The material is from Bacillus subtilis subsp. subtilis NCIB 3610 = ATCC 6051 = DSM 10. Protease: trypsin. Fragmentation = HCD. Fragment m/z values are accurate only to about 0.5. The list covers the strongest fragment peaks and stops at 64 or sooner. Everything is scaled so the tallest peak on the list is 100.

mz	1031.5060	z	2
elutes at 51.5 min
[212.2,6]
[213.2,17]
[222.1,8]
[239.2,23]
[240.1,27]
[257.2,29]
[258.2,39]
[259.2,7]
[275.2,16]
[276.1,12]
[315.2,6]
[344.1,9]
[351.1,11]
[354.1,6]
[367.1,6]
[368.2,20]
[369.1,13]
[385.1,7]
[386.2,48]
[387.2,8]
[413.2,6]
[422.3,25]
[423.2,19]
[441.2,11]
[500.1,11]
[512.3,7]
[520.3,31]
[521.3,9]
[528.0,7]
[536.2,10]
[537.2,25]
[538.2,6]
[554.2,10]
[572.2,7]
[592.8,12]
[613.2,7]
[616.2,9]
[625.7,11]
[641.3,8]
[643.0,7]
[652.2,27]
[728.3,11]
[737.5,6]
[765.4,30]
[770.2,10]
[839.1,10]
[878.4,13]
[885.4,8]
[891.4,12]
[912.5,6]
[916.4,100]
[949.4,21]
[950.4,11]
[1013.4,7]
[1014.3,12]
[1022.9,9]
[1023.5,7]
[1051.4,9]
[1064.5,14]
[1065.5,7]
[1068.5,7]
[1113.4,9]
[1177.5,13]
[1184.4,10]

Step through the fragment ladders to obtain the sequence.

The 2+ precursor ion, m/z 1031.5060, has neutral mass 2060.997 Da.

Reading the y ions from the C-terminus, with water plus a proton (19.018) as the start:
y2 275.2: +256.2 = a mass that would fit K/Q + K/Q
y3 422.3: +147.1 = F
y5 652.2: +229.9 = maybe D + D, or E + T, or M + V; order not shown
y6 765.4: +113.2 = L/I
y7 878.4: +113.0 = L/I
y8 949.4: +71.0 = A
y9 1064.5: +115.1 = D
y10 1177.5: +113.0 = L/I
Spacing between the final y ion and MH+: 884.5 = residues left unassigned

Starting from a proton (1.007), the b series reads from the N-terminus:
b2 257.2: +256.2 = a mass that would fit K/Q + K/Q
b3 386.2: +129.0 = E
b5 554.2: +168.0 = maybe A + P; order not shown
b6 641.3: +87.1 = S
b7 770.2: +128.9 = E
b8 885.4: +115.2 = D
b10 1113.4: +228.0 = maybe D + L/I, or E + V, or M + P, or N + N; order not shown
b11 1184.4: +71.0 = A

What the steps support is (256.2 Da)E(168.0 Da)SEDLDALL(229.9 Da)F(256.2 Da); they leave the rest open. L is written for L/I.

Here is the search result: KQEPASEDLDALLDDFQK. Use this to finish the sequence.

The gap of 256.2 is KQ, calculated 256.154.
The gap of 168.0 is PA, calculated 168.090.
The gap of 229.9 is DD, calculated 230.054.
The gap of 256.2 is QK, calculated 256.154.
Peptide mass: 2060.990 Da (calculated).

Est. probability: 0.99
Peaks accounted for:
275.2	y2+
422.3	y3+
652.2	y5+
765.4	y6+
878.4	y7+
949.4	y8+
1064.5	y9+
1177.5	y10+
839.1	y15++
257.2	b2+
386.2	b3+
554.2	b5+
641.3	b6+
770.2	b7+
885.4	b8+
1113.4	b10+
1184.4	b11+
258.2	y2-NH3+
520.3	y4-NH3+
239.2	b2-H2O+
240.1	b2-NH3+
368.2	b3-H2O+
536.2	b5-H2O+
613.2	a6+
537.2	y4+ or b5-NH3+
387.2	b3+ M+1
521.3	y4-NH3+ M+1
950.4	y8+ M+1
1065.5	y9+ M+1